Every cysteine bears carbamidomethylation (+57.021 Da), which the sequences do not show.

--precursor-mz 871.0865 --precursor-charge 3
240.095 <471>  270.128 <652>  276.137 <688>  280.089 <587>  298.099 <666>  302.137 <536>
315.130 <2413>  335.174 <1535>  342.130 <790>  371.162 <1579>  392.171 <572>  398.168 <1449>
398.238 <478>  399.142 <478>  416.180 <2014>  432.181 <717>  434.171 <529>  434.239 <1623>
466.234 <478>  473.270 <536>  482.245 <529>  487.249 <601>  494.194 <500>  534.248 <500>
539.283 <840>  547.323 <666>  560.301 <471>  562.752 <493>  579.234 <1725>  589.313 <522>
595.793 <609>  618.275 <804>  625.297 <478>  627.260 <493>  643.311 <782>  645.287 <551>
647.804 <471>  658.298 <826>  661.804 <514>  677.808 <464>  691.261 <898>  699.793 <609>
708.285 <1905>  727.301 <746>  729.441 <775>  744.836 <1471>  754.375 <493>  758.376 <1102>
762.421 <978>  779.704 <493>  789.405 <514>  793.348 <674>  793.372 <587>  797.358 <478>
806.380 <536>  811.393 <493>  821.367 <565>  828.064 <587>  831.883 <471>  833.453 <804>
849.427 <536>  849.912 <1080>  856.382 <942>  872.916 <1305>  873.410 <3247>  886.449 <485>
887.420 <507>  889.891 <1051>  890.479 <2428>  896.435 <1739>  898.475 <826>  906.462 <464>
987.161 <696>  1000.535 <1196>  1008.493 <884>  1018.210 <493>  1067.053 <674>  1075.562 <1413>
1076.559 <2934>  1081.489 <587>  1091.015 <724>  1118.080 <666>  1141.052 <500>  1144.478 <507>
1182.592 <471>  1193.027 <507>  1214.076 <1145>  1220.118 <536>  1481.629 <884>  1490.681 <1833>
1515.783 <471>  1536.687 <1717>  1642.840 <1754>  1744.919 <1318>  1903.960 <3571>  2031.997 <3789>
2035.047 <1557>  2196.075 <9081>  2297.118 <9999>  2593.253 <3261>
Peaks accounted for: 276.14 [internal M[Oxidation]K] | 298.10 [b3-NH3] | 302.14 [internal AET] | 315.13 [b3] | 335.17 [y3] | 342.13 [internal PED] | 398.17 [b4-H2O] | 416.18 [b4] | 434.24 [y4] | 547.32 [y5] | 579.23 [b5] | 661.80 [b11++] | 691.26 [b6-NH3] | 708.29 [b6] | 758.38 [y15++] | 762.42 [y7] | 793.37 [a7] | 797.36 [b14++] | 821.37 [b7] | 833.45 [y8] | 887.42 [y17-NH3++] | 889.89 [b16++] | 890.48 [y9] | 1000.54 [y10-H2O] | 1008.49 [y19-NH3++] | 1075.56 [y11] | 1536.69 [b13] | 1903.96 [y18] | 2196.08 [y20] | 2297.12 [y21]
Peptide call: NAETYEIM[Oxidation]KPEDVGQGATNLVMGK, 0.99
PTMs: oxidation on M8; Theoretical neutral mass: 2610.2306 Da; Error: +2.7 ppm; Intensity explained: 47%; Source protein: 2-isopropylmalate synthase (leuA, B8H607); Location: 317-340; Taxon: Caulobacter vibrioides

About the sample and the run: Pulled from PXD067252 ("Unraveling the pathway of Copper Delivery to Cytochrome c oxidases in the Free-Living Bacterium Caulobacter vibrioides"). This sample is of Caulobacter vibrioides NA1000 origin. Sample conditions: strain: NA1000; material: whole cells. Proteins were cut into peptides with trypsin. Mass spectrometer: timsTOF Pro.